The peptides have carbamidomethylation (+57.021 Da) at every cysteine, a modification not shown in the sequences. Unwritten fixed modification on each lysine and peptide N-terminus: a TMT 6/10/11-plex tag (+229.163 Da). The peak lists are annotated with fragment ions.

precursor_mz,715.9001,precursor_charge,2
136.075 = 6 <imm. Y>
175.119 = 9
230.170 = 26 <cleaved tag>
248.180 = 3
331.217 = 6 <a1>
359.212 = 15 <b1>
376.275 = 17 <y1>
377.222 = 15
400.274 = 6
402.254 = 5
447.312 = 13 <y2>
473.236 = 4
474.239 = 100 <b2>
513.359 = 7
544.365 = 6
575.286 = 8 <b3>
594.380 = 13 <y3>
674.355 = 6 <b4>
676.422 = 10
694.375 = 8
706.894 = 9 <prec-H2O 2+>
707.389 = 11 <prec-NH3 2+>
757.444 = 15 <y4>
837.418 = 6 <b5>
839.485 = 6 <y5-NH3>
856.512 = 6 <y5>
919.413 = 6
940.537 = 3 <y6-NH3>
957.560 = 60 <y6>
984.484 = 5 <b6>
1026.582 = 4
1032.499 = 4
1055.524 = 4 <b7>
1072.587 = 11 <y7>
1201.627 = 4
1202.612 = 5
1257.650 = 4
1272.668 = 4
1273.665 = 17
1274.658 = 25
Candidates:
* EN[Deamidated]TVYFAK (99%)
Chemical formula: C61[13C]8H105N11[15N]2O19
Cleavages seen: 7 of 7
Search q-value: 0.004
From protein: mitochondrial processing peptidase (CTHT_0055060, G0SBW8)
Location: 158-165

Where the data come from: In terms of species, the sample is from Thermochaetoides thermophila. Conditions of this sample: strain: CGMCC 3.17990; material: mycelium; medium: CCM medium; time: 3 days growth; temperature: 30, 50 and 55 °C mixed in one TMT set; fraction: 14. Digestion protease: trypsin. Fragmentation by HCD; spectra measured on Q Exactive Plus.